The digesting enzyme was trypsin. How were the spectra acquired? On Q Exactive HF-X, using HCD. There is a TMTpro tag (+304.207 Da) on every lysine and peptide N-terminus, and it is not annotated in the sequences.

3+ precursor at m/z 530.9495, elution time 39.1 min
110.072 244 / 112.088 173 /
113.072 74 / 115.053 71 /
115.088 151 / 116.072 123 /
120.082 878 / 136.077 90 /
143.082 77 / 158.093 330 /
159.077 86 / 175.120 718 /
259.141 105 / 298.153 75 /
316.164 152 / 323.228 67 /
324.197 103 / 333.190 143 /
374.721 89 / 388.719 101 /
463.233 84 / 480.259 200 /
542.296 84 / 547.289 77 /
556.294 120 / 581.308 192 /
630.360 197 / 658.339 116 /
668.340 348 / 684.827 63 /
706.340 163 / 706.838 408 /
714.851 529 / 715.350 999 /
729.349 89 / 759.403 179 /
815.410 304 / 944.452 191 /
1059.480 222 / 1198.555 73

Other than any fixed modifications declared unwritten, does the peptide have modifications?
No, there is none to report.

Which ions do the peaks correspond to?
y1 175.120, y3 333.190, y4 480.259, y5 581.308, y6 668.340, y7 815.410, y8 944.452, y9 1059.480, b3²⁺ 324.197, b4²⁺ 388.719, b7²⁺ 556.294, b9²⁺ 658.339, y1-NH3 158.093, y2-NH3 259.141, y3-NH3 316.164, y4-NH3 463.233, y10-NH3 1198.555, b3-NH3 630.360, b4-NH3 759.403, b7-H2O²⁺ 547.289, internal GT 159.077, R-NH3 immonium 112.088, F immonium 120.082

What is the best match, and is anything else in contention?
ARDEFSTFGTR
Posterior probability: 0.99